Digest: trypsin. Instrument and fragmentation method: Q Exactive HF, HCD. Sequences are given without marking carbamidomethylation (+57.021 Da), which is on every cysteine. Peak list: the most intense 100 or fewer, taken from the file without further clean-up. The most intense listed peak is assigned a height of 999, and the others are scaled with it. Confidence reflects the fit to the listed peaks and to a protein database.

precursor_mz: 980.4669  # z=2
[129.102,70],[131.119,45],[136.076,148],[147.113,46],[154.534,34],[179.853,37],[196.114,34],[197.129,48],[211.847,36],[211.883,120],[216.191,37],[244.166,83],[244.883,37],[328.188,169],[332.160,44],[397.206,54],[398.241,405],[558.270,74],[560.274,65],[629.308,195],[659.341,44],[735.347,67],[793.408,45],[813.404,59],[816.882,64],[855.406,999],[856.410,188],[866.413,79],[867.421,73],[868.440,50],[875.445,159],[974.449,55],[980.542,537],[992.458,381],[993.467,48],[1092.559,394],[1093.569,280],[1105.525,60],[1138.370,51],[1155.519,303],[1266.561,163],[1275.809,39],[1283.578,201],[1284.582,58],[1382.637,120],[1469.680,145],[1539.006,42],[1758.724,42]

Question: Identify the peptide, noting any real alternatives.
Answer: LDVYSVQYHPEACPGPK (confidence 0.99)

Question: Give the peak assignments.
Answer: y1 at 147.11 | y2 at 244.17 | y4 at 398.24 | y5 at 558.27 | y6 at 629.31 | y8 at 855.41 | y9 at 992.46 | y10 at 1155.52 | y11 at 1283.58 | y12 at 1382.64 | y13 at 1469.68 | y13 2+ at 735.35 | y14 2+ at 816.88 | y15 2+ at 866.41 | b3 at 328.19 | b9 at 1105.53 | y1-H2O at 129.10 | y9-H2O at 974.45 | y11-NH3 at 1266.56 | b5-H2O at 560.27 | b6-H2O at 659.34 | Imm-Y at 136.08 | y8 isotope at 856.41 | y9 isotope at 993.47 | y11 isotope at 1284.58

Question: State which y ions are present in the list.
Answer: y1, y2, y4, y5, y6, y8, y9, y10, y11, y12, y13, y14 and y15.

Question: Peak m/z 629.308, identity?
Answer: At m/z 629.308 the ion is y6, which denotes the last 6 residues (ACPGPK), charge 1+.

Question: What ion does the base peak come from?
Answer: The signal at m/z 855.406 corresponds to y8, namely the last 8 residues (PEACPGPK), charge 1+.